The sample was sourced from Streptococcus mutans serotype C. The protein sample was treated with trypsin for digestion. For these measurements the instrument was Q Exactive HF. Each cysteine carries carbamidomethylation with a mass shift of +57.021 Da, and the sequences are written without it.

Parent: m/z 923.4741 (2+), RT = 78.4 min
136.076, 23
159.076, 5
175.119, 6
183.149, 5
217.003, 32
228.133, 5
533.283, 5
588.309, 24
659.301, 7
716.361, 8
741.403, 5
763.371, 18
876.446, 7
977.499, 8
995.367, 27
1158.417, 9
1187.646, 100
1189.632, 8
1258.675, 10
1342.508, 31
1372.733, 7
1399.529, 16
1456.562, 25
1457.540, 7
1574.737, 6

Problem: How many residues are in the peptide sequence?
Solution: Its length is 18 residues.

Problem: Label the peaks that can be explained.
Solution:
| m/z | ion |
|---|---|
| 175.12 | y1 +R |
| 533.28 | y5 |
| 763.37 | y7 +TE |
| 876.45 | y8 +I |
| 977.50 | y9 +T |
| 1187.65 | y11 +PI |
| 1258.68 | y12 +A |
| 1372.73 | y13 +N |
| 159.08 | b2 +SA |
| 659.30 | b7 |

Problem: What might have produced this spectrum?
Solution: SAIDSNAPITITEGGMIR
Match confidence: near certain
Alternative assignments: n/a

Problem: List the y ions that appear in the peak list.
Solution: y1, y5, y7, y8, y9, y11, y12 and y13.

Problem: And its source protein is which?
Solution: DNA mismatch repair protein MutS (mutS, Q8DRW8), residues 396 to 413.

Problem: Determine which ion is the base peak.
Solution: The peak at m/z 1187.646 comes from y11, that is, the last 11 residues (PITITEGGMIR), charge 1+.